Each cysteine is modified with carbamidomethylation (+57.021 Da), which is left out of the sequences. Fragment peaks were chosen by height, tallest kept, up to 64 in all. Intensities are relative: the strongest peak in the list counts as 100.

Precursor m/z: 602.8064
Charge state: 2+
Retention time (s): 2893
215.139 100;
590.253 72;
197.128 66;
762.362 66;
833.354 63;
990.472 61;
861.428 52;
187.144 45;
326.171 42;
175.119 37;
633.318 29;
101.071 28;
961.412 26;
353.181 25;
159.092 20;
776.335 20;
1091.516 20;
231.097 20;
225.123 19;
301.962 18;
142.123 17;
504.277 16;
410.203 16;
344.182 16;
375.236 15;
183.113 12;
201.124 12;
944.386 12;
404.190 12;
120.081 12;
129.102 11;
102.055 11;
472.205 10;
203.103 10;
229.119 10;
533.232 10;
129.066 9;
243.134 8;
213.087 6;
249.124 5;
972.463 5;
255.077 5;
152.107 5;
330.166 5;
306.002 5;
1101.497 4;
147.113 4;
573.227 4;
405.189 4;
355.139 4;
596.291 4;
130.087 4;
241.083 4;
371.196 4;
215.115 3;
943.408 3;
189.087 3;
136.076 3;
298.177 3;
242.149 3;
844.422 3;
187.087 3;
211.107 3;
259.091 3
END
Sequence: LTEVEEESIR
Confidence: 0.99
Modified residues: none | Chemical formula: C50H85N13O21 | Matched intensity: 58% | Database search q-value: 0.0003
Identified fragments:
mz,ion
175.119,y1
375.236,y3
504.277,y4
633.318,y5
762.362,y6
861.428,y7
990.472,y8
1091.516,y9
215.139,b2
344.182,b3
972.463,y8-H2O
197.128,b2-H2O
326.171,b3-H2O
187.144,a2
183.113,int. SI-H2O
201.124,int. SI
203.103,int. TE-CO
211.107,int. EV-H2O
213.087,int. TE-H2O
229.119,int. EV
231.097,int. TE
241.083,int. EE-H2O
259.091,int. EE
330.166,int. TEV
102.055,immonium E
Apparently also in the isolation window: EIQGWGENDR, charge 2, m/z 602.27; its peaks: b2 243.134, y3 404.190, y4 533.232, y5 590.253, y6 776.335, y7 833.354, y8 961.412

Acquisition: The sample originates from Arabidopsis thaliana. Recorded for this sample: strain: Columbia-0; genotype: wild type. Proteins were subjected to digestion with trypsin. The spectra come from Q Exactive HF, and fragmentation was by HCD.